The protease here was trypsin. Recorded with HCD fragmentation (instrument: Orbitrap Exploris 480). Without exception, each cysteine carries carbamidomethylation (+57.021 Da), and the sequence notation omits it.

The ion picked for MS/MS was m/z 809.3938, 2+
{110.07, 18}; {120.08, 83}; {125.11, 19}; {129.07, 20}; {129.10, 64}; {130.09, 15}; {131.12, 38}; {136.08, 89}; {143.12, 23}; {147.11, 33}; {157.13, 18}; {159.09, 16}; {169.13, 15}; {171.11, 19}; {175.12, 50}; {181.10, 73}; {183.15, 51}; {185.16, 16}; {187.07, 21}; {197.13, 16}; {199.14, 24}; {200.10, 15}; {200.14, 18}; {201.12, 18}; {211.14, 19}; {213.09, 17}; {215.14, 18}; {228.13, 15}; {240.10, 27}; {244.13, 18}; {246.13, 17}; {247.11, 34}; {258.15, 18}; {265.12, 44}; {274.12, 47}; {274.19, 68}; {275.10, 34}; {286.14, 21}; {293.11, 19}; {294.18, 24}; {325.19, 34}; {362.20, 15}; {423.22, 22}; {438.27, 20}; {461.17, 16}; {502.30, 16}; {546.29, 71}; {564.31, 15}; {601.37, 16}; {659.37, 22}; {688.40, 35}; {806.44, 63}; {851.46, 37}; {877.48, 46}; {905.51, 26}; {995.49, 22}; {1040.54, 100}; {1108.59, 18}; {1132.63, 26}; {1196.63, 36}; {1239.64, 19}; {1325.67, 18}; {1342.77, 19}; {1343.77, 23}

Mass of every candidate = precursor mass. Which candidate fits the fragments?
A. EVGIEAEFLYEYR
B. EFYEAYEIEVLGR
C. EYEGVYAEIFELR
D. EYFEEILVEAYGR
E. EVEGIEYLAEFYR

Best fit: C

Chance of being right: 0.99
Peaks accounted for: {"175.12": "y1+", "564.31": "y4+", "806.44": "y6+", "877.48": "y7+", "1040.54": "y8+", "1196.63": "y10+", "1325.67": "y11+", "293.11": "b2+", "275.10": "b2-H2O+", "461.17": "b4-H2O+", "265.12": "a2+", "286.14": "EGV internal", "120.08": "imm(F)", "136.08": "imm(Y)"}
Further peaks fit a co-eluting peptide: LCPINLVFLPSSQK (2+), giving y1+ 147.11, b2+ 274.12, y3+ 362.20, y5+ 546.29, y6+ 659.37, y8+ 905.51, y10+ 1132.63, y12+ 1342.77